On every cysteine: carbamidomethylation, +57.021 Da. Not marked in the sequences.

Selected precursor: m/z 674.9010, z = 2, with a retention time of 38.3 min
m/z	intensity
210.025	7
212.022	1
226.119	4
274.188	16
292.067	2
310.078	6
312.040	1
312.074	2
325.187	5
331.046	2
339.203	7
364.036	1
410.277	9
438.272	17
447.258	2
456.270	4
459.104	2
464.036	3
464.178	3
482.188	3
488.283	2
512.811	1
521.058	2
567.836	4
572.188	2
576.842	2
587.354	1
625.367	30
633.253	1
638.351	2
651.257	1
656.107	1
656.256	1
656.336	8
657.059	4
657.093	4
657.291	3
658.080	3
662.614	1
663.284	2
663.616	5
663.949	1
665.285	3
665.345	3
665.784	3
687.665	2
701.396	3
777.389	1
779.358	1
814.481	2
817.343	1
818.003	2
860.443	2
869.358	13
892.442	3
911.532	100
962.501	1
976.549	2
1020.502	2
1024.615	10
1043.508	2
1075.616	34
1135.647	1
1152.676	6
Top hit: VPQIPLNVVDVR
How sure: confident, 99%
Other contenders: none
Mods: none
Elemental formula: C61H105N17O17
Calculated monoisotopic mass: 1347.7874 Da
Share of listed intensity explained: 69%
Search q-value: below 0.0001
Residues the ladder does not order: V9-D10, V11-R12
Assigned peaks: 226.12 internal-PQ | 274.19 y2 | 325.19 b3 | 339.20 internal-PQI | 410.28 a4 | 438.27 b4 | 456.27 y8^2+ | 488.28 y4 | 512.81 y9^2+ | 567.84 y10-H2O^2+ | 576.84 y10^2+ | 587.35 y5 | 625.37 y11^2+ | 638.35 internal-PLNVVD | 701.40 y6 | 814.48 y7 | 911.53 y8 | 1024.62 y9 | 1075.62 b10 | 1135.65 y10-NH3 | 1152.68 y10

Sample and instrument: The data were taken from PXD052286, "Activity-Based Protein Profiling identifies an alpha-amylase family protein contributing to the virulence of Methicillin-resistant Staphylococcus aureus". Source organism: Staphylococcus aureus. Live cells labelled with biotinylated probes (2 µM) or DMSO, lysed in RIPA, streptavidin enrichment, on-bead trypsin digestion, C18 cleanup; nanoLC C18 60 min gradient, Orbitrap Exploris 480 DDA Top20; Proteome Discoverer 2.5. Proteolysis was carried out with trypsin. Ions fragmented via CID.